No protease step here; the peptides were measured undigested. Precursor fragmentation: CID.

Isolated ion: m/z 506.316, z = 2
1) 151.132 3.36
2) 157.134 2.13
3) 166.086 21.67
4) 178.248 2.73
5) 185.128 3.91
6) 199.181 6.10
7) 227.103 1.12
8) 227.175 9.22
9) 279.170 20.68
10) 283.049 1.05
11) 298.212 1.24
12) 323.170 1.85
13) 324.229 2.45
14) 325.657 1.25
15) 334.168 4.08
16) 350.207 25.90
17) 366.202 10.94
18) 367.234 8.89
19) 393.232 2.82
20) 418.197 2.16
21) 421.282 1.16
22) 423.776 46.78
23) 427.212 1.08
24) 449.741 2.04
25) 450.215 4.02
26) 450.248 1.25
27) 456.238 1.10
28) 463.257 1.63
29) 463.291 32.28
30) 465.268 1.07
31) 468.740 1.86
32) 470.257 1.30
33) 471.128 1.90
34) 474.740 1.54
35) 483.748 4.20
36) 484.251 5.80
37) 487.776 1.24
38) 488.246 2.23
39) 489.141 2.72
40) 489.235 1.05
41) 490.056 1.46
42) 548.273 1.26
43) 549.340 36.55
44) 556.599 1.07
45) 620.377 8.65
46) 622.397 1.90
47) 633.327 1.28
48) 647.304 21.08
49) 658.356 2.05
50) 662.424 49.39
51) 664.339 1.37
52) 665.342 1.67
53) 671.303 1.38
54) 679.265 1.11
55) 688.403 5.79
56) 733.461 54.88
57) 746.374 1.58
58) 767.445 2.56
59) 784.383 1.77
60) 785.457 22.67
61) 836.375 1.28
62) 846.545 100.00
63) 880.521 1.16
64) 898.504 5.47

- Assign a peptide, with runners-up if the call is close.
  ILPPQLALF
Reliability: 99%
Also possible: none close

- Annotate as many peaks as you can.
  157.134 = LA-CO internal; 166.086 = y1; 185.128 = LA internal; 199.181 = a2; 227.175 = b2; 279.170 = y2; 298.212 = LAL internal; 323.170 = PPQ internal; 324.229 = b3; 350.207 = y3; 421.282 = b4; 463.291 = y4; 549.340 = b5; 620.377 = PPQLAL internal; 662.424 = b6; 688.403 = y6; 733.461 = b7; 785.457 = y7; 846.545 = b8
Apparently also in the isolation window: DFDVAVVTF [z=2] - 366.202 = y3; 465.268 = y4; 647.304 = b6; 746.374 = b7